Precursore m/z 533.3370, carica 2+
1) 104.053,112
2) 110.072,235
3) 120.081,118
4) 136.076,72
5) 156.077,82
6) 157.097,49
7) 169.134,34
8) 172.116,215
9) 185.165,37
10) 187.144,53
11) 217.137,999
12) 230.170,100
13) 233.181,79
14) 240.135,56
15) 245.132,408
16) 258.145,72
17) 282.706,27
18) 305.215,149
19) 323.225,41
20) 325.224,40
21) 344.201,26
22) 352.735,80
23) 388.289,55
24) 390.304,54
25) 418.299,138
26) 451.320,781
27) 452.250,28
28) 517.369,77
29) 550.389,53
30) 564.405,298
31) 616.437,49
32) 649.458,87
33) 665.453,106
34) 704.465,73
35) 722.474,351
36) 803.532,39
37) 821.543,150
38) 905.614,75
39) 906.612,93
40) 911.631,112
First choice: MIVGTLK(+304.21), 99%
PTMs: a TMTpro tag on K7
Molecular formula: C42[13C]7H89N9[15N]2O12S
Precursor mass error: +0.6 ppm
Cleavages seen: 5 of 6
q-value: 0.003
Protein match: U6 snRNA-associated Sm-like protein LSm8 (LSM8, O95777)
Location: 22-28
Order taken from the database: M1-I2
Interpreted peaks: 451.320 y1, 564.405 y2, 665.453 y3, 722.474 y4, 821.543 y5, 245.132 b2, 344.201 b3, 704.465 y4-H2O, 352.735 y4-H2O²⁺, 803.532 y5-H2O, 217.137 a2, 157.097 int. VG, 240.135 int. VGT-H2O, 258.145 int. VGT, 104.053 M immonium, 305.215 tag ion

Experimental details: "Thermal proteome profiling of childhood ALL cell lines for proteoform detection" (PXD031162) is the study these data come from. The sample is from Homo sapiens. Experimental condition: material: cells; health: childhood B cell precursor acute lymphoblastic leukemia; extract: soluble protein after heat treatment; fraction: 55. Peptides were generated by digestion with trypsin. Spectra were acquired by HCD fragmentation; the instrument was Q Exactive HF.